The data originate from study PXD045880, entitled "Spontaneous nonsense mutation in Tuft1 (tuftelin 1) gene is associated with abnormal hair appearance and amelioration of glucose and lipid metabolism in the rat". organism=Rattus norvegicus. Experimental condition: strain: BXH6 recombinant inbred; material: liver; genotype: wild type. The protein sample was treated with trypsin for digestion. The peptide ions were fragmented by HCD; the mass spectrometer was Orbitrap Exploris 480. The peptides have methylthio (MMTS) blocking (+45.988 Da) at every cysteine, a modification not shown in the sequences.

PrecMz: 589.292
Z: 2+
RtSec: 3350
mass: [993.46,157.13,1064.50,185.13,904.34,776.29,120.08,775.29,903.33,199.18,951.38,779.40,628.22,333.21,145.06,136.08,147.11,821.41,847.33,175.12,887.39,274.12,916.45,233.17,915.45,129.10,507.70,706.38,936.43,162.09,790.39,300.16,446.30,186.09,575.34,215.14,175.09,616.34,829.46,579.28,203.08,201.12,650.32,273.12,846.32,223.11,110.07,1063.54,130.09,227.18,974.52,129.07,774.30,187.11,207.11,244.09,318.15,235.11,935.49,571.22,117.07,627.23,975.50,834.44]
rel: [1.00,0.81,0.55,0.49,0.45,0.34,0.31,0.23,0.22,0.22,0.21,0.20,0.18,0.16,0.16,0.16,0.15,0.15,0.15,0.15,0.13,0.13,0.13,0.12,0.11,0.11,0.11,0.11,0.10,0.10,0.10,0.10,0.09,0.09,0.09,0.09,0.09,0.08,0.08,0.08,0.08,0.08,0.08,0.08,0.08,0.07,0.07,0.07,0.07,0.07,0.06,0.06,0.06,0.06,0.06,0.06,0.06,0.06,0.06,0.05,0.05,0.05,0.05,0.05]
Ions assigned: {"147.11": "y1 +K", "333.21": "y3 +SV", "446.30": "y4 +I", "575.34": "y5 +E", "706.38": "y6 +M", "821.41": "y7 +D", "936.43": "y8 +D", "993.46": "y9 +G", "1064.50": "y10 +A", "185.13": "b2 +LA", "129.10": "y1-H2O", "130.09": "y1-NH3", "157.13": "a2", "244.09": "int AGD"}
Rank 1: LAGDDMEISVK
Confidence in the match: 0.99
Also possible: none
Chemical formula: C49H84N12O19S
Share of listed intensity explained: 40%
Bonds covered: 9 of 10
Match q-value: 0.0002
Source protein: Calpain-1 catalytic subunit (Capn1, P97571)
Position in protein: 553-563
Observed mass: 1176.569 Da